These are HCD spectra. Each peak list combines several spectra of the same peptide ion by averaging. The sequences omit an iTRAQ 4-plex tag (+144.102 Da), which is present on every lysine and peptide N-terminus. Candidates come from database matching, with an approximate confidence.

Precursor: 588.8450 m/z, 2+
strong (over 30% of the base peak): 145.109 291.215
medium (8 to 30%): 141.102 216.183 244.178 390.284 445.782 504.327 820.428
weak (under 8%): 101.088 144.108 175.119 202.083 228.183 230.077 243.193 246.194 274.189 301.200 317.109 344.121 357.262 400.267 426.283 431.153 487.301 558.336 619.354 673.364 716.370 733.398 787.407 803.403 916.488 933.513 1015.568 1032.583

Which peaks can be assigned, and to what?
{"291.215": "y1", "390.284": "y2", "504.327": "y3", "619.354": "y4", "733.398": "y5", "820.428": "y6", "933.513": "y7", "244.178": "b1", "357.262": "b2", "558.336": "b4", "673.364": "b5", "787.407": "b6", "274.189": "y1-NH3", "487.301": "y3-NH3", "716.370": "y5-NH3", "803.403": "y6-NH3", "916.488": "y7-NH3", "426.283": "b3-H2O", "216.183": "a1", "202.083": "int. SN", "230.077": "int. ND", "317.109": "int. SND", "344.121": "int. NDN", "431.153": "int. SNDN", "145.109": "whole tag"}

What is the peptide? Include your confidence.
1. VLSNDNVK, very high

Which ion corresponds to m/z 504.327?
The identity of the m/z 504.327 peak is y3: the last 3 residues (NVK), charge 1+.

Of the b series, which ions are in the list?
b1, b2, b4, b5 and b6.

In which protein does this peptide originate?
Chaperonin 60 subunit beta 1, chloroplastic (CPN60B1, P21240), residues 525 to 532.

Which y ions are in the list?
y1, y2, y3, y4, y5, y6 and y7.